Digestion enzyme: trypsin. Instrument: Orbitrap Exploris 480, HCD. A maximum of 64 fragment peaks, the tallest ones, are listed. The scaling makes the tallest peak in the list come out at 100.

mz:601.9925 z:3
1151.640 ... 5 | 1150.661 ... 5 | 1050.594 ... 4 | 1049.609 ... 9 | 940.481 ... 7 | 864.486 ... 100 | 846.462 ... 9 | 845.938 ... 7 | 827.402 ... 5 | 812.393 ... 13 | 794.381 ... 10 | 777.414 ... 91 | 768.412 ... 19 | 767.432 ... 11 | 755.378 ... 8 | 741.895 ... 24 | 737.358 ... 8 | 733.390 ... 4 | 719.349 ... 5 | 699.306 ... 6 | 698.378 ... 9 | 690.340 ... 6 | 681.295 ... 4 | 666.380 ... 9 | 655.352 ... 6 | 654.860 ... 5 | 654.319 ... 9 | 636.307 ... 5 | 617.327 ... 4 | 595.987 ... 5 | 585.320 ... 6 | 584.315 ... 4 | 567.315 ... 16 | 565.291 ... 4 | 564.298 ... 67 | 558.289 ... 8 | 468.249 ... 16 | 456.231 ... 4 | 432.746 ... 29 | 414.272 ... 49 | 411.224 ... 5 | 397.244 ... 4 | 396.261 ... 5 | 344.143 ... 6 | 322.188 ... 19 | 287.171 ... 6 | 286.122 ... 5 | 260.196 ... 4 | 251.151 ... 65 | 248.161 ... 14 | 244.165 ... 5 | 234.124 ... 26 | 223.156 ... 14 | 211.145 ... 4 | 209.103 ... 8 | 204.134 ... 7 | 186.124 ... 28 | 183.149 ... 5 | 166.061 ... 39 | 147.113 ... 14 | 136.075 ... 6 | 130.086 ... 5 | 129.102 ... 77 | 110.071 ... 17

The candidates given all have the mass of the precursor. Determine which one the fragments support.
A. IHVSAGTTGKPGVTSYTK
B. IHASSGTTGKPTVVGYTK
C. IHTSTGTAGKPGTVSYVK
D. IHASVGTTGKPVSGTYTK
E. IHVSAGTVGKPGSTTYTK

Choose B, IHASSGTTGKPTVVGYTK. b and y ions with a match: 7 for A, 22 for B, 6 for C, 9 for D and 6 for E.

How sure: 99%
Annotated peaks:
147.113 → y1 +K
248.161 → y2 +T
411.224 → y3 +Y
468.249 → y4 +G
567.315 → y5 +V
666.380 → y6 +V
767.432 → y7 +T
864.486 → y8 +P
432.746 → y8++
1049.609 → y10 +GK
1150.661 → y11 +T
654.860 → y13++ +GT
698.378 → y14++ +S
741.895 → y15++ +S
777.414 → y16++ +A
845.938 → y17++ +H
564.298 → y17+++
251.151 → b2 +IH
322.188 → b3 +A
654.319 → b7
755.378 → b8 +T
812.393 → b9 +G
940.481 → b10 +K
129.102 → y1-H2O
130.086 → y1-NH3
733.390 → y15-NH3++
768.412 → y16-H2O++
636.307 → b7-H2O
737.358 → b8-H2O
794.381 → b9-H2O
223.156 → a2
595.987 → prec-H2O+++
186.124 → int(GK)
209.103 → int(HA)
287.171 → int(TGK)
397.244 → int(PTVV)
617.327 → int(PTVVGY)
110.071 → immonium H
136.075 → immonium Y